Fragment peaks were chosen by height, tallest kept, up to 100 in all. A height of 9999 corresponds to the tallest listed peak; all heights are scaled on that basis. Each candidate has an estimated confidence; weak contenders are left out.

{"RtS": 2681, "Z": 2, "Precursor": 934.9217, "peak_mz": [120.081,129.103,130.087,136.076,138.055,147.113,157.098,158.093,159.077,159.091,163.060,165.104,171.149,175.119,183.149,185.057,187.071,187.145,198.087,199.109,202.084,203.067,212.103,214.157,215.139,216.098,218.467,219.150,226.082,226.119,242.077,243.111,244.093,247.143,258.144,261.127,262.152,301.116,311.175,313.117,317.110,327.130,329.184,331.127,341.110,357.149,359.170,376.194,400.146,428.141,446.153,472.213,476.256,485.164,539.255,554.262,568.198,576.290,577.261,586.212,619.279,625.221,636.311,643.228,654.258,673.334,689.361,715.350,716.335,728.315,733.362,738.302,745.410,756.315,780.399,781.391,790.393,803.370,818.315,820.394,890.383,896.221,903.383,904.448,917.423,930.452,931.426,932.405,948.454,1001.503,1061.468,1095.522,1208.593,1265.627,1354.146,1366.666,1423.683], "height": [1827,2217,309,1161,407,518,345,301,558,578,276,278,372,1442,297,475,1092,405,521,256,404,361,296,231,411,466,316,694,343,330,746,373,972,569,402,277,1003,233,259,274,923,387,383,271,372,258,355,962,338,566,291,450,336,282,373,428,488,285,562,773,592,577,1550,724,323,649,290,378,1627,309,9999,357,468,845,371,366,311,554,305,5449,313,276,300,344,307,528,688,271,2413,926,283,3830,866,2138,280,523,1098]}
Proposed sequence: DSGGEGTGLFQSPPYNSR 0.99
Molecular formula: C79H117N23O30 | Calculated mass: 1867.8337 Da | Precursor error: -2.6 ppm | Share of listed intensity explained: 70% | Measured neutral mass: 1867.829 Da | Order not shown by the fragments: D1-S2
Peak labels:
175.119 y1
262.152 y2
376.194 y3
539.255 y4
636.311 y5
733.362 y6
820.394 y7
948.454 y8
1095.522 y9
1208.593 y10
1265.627 y11
1366.666 y12
1423.683 y13
203.067 b2
317.110 b4
446.153 b5
158.093 y1-NH3
359.170 y3-NH3
619.279 y5-NH3
715.350 y6-H2O
716.335 y6-NH3
803.370 y7-NH3
930.452 y8-H2O
931.426 y8-NH3
185.057 b2-H2O
242.077 b3-H2O
428.141 b5-H2O
485.164 b6-H2O
586.212 b7-H2O
643.228 b8-H2O
756.315 b9-H2O
903.383 b10-H2O
159.077 int GT
187.071 int GE
198.087 int QS-H2O
202.084 int NS
216.098 int QS
226.082 int GGE-H2O
244.093 int GGE
301.116 int GGEG
329.184 int GTGL
331.127 int SGGE
120.081 imm(F)
136.076 imm(Y)

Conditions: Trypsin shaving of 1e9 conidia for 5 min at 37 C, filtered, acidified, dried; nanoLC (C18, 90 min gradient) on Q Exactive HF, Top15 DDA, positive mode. Proteins were proteolysed with trypsin. Recorded on Q Exactive HF.